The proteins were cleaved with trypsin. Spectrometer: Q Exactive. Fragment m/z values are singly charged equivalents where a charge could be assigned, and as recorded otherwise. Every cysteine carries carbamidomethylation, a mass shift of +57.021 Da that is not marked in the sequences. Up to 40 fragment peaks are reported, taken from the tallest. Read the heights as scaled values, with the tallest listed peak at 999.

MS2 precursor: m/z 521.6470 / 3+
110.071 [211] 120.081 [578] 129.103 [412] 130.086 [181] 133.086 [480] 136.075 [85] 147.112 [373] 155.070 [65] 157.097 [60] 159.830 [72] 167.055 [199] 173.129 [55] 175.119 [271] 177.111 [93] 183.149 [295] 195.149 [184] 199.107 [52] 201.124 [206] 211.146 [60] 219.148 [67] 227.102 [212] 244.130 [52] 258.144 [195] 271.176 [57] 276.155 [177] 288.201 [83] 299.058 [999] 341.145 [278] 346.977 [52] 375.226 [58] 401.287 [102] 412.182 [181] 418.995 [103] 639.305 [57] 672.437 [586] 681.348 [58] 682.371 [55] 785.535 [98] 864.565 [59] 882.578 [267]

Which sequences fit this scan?
VGIPENAPIGTLLLR 99%

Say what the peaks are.
175.119 (y1), 288.201 (y2), 401.287 (y3), 672.437 (y6), 785.535 (y7), 882.578 (y8), 157.097 (b2), 681.348 (b7), 271.176 (y2-NH3), 864.565 (y8-H2O), 129.103 (a2), 341.145 (int. PEN), 412.182 (int. PENA)

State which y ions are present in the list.
y1, y2, y3, y6, y7 and y8.

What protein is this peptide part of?
Protocadherin gamma-C5 (PCDHGC5, Q9Y5F6), residues 249 to 263.

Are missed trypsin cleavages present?
No, none.